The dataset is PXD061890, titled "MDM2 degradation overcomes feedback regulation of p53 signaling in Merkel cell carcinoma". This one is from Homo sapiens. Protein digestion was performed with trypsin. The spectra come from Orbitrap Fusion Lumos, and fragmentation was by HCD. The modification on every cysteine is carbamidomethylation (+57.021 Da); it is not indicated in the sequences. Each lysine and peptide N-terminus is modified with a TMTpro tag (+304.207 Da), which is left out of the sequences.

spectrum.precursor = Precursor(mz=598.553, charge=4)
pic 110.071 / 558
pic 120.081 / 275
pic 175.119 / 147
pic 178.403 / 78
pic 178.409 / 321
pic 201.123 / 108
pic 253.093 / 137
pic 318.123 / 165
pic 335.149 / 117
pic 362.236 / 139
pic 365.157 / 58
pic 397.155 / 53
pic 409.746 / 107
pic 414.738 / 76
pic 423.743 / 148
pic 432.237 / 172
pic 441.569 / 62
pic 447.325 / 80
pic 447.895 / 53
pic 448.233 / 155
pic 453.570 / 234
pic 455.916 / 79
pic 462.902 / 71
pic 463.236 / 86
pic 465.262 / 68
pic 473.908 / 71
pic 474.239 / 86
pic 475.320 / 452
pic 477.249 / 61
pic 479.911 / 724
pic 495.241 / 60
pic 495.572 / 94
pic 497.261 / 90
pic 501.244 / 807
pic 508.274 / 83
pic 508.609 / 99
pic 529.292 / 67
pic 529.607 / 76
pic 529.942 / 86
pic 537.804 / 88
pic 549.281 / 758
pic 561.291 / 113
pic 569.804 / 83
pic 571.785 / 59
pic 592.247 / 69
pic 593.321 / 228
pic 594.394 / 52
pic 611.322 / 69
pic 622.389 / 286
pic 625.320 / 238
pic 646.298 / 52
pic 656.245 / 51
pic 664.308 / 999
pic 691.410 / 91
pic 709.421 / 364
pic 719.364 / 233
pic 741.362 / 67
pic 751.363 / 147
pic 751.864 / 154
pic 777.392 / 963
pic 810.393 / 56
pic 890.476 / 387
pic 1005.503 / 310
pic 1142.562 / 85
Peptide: GLFSHM(ox)QQHDILDTLCR (almost certain)
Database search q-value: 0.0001; Protein: Ubiquitin carboxyl-terminal hydrolase 34 (USP34, Q70CQ2); Residues: 3509-3525
Assignments: H immonium 110.07; F immonium 120.08; y1 175.12; int(HD) 253.09; y2-17 318.12; y2 335.15; b1 362.24; b5-18^2 414.74; b5^2 423.74; a2 447.33; y3 448.23; b9^3 462.90; b9^3 iso1 463.24; b2 475.32; b6^2 497.26; b10^3 501.24; y4 549.28; b7^2 561.29; y9^2 571.79; a3 594.39; b3 622.39; b8^2 625.32; y5-18 646.30; y5 664.31; b4-18 691.41; b4 709.42; b10^2 751.36; b10^2 iso1 751.86; y6 777.39; y7 890.48; y8 1005.50; y9 1142.56